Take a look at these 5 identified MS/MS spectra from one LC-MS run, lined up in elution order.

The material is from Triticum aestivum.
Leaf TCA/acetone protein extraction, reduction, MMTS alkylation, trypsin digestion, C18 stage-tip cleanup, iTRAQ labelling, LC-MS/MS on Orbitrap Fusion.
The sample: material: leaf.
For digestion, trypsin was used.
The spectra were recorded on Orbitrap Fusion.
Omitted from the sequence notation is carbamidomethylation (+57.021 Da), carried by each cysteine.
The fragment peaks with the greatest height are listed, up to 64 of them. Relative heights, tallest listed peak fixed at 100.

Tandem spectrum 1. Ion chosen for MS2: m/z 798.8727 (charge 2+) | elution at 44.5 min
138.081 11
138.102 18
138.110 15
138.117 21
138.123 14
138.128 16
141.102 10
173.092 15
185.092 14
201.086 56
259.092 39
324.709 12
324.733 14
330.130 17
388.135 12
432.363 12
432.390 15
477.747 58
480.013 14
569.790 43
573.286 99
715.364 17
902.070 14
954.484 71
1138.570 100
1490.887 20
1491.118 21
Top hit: AEEEPSPAAAAPAEEK
Match confidence: fairly high
PTMs: none | Species: Triticum aestivum | Order not fixed by the main ion series: A1-E2, P5-S6, P7-A9, P12-K16
Matched peaks: a2 at 173.092, internal PS at 185.092, b2 at 201.086, internal EE at 259.092, b3 at 330.130, internal EEE at 388.135, y10^2 at 477.747, y12^2 at 569.790, y5 at 573.286, y7 at 715.364, y10 at 954.484, y12 at 1138.570

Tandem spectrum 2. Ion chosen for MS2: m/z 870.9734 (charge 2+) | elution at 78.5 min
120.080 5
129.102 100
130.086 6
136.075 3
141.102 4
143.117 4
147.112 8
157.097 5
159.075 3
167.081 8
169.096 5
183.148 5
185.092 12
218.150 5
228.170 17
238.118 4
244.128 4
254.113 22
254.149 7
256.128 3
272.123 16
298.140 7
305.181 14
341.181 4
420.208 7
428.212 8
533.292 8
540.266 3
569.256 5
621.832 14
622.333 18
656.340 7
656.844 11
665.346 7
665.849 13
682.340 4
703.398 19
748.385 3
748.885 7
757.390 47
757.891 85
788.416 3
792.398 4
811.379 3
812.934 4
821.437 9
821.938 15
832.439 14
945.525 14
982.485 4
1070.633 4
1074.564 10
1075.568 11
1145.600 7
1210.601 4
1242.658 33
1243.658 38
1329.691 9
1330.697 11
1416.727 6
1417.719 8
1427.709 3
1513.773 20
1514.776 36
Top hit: VKPSSPAELEGLLDSAK
Match confidence: high
PTMs: none | Order not fixed by the main ion series: G11-L12
Matched peaks: y1-H2O at 129.102, y1-NH3 at 130.086, y1 at 147.112, y2 at 218.150, b2 at 228.170, internal SPA-H2O at 238.118, internal PSS-H2O at 254.113, internal SPA at 256.128, internal PSS at 272.123, internal PAE at 298.140, y3 at 305.181, y4 at 420.208, y5 at 533.292, internal PAELE at 540.266, internal PSSPAE at 569.256, y12^2 at 621.832, y12^2 13C at 622.333, y13-H2O^2 at 656.340, y13-H2O^2 13C at 656.844, y13^2 at 665.346, y7 at 703.398, y15-H2O^2 at 748.385, y15^2 at 757.390, y15^2 13C at 757.891, y16^2 at 821.437, y16^2 13C at 821.938, y8 at 832.439, y9 at 945.525, y10 at 1074.564, y10 13C at 1075.568, y11 at 1145.600, y12 at 1242.658, y12 13C at 1243.658, y13 at 1329.691, y13 13C at 1330.697, y14 at 1416.727, y14 13C at 1417.719, y15 at 1513.773, y15 13C at 1514.776

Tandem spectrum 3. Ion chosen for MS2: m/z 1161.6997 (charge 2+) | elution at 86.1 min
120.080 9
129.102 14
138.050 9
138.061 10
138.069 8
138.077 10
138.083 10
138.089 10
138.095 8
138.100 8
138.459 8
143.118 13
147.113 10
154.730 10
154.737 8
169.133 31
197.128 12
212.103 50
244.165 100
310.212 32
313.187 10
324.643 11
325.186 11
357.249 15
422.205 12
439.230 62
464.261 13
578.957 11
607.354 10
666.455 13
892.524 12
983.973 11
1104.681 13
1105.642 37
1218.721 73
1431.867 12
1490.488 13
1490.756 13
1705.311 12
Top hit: LLSGVTIAHGGVIPNINPVLLPK
Match confidence: fairly high
PTMs: none | Order not fixed by the main ion series: L1-H9, G10-V12, P14-N17, P18-L20
Matched peaks: y1-H2O at 129.102, y1 at 147.113, y2 at 244.165, internal VIP at 310.212, internal IPN at 325.186, y3 at 357.249, internal PNIN at 439.230, y6 at 666.455, b9 at 892.524, y10 at 1104.681, b12 at 1105.642, b13 at 1218.721

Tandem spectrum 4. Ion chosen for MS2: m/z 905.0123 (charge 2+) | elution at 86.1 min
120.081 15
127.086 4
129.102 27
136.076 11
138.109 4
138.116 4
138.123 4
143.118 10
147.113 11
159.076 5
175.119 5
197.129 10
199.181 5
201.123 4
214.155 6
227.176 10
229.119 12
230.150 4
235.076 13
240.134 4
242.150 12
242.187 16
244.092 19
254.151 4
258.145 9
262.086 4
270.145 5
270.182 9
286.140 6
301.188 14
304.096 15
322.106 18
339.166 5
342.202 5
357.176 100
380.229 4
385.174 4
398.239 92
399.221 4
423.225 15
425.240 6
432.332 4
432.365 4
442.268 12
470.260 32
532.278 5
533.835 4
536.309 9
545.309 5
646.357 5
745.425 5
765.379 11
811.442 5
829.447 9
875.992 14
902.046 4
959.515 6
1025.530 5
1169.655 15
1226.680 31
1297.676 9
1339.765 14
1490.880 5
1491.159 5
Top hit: IDQIIGPVLDVTFPPGK
Match confidence: high
PTMs: none | Order not fixed by the main ion series: I1-D2, P7-D10, P15-G16
Matched peaks: imm F at 120.081, y1-H2O at 129.102, y1 at 147.113, internal PV at 197.129, internal II-CO at 199.181, a2 at 201.123, internal QI-CO at 214.155, internal II at 227.176, b2 at 229.119, internal QI at 242.150, internal DQ at 244.092, internal GPV at 254.151, y3 at 301.188, b3-H2O at 339.166, b3 at 357.176, y4-H2O at 380.229, y4 at 398.239, internal PVLD at 425.240, a4 at 442.268, b4 at 470.260, y5 at 545.309, y6 at 646.357, y7 at 745.425, y11 at 1169.655, y12 at 1226.680, y13 at 1339.765

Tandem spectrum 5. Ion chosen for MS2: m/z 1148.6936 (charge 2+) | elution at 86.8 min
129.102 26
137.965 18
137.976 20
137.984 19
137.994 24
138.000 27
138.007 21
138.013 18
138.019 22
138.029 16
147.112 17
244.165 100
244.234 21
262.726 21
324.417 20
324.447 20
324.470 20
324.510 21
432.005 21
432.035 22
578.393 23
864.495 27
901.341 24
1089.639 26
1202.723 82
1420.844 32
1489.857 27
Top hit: LLAGVTIAHGGVIPNINSVLLPK
Match confidence: fairly high
PTMs: none | Order not fixed by the main ion series: L1-H9, G10-V12, P14-S18, V19-L21
Matched peaks: y1-H2O at 129.102, y1 at 147.112, y2 at 244.165, b18^2 at 864.495, b12 at 1089.639, b13 at 1202.723, y14 at 1420.844